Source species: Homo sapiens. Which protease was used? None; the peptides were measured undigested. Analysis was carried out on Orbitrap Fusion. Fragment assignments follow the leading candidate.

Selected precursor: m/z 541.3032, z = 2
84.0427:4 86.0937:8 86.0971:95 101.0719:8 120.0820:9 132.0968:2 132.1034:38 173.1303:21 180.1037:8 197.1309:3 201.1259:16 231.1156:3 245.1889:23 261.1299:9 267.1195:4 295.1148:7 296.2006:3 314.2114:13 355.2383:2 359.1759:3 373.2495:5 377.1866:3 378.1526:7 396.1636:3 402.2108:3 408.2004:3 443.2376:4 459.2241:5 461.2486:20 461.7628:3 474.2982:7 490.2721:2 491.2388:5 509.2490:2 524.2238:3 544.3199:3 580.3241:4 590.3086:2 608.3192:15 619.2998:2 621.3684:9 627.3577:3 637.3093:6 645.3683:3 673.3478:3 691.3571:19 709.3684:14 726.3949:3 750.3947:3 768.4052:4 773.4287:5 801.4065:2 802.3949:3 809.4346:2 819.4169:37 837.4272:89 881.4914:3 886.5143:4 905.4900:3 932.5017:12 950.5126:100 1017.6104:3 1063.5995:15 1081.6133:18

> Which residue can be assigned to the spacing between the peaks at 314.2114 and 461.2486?
The spacing of 147.0372 matches methionine (M) with oxidation, whose residue mass is 147.0354.

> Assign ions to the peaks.
immonium L/I 86.10; immonium Q 101.07; immonium F 120.08; y_1 132.10; a_2 173.13; b_2 201.13; y_2 245.19; internal-LM[Oxidation] 261.13; internal-M[Oxidation]F-28 267.12; internal-M[Oxidation]F 295.11; b_3-18 296.20; b_3 314.21; y_3-18 355.24; internal-FTQ-18 359.18; y_3 373.25; internal-FTQ 377.19; internal-M[Oxidation]FT-18 378.15; internal-M[Oxidation]FT 396.16; internal-LM[Oxidation]F 408.20; b_4-18 443.24; b_4 461.25; y_4 474.30; internal-FTQL 490.27; internal-LM[Oxidation]FT 509.25; internal-M[Oxidation]FTQ 524.22; b_5-64 544.32; a_5 580.32; b_5-18 590.31; b_5 608.32; y_5 621.37; b_6-64 645.37; b_6-18 691.36; b_6 709.37; y_6-18 750.39; y_6 768.41; b_7-64 773.43; a_7 809.43; b_7-18 819.42; b_7 837.43; y_7 881.49; b_8-64 886.51; b_8-18 932.50; b_8 950.51; precursor 1081.61

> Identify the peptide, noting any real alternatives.
SLLM[Oxidation]FTQLL (0.99)

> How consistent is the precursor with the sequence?
m/z (calc) = 541.3017; error = +2.7 ppm.

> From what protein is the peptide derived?
Roundabout homolog 2 (ROBO2, Q9HCK4), residues 2 to 10.

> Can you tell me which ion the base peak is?
m/z 950.5126: b_8, the first 8 residues (SLLMFTQL), charge 1+.

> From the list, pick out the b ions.
b2, b3, b4, b5, b6, b7 and b8.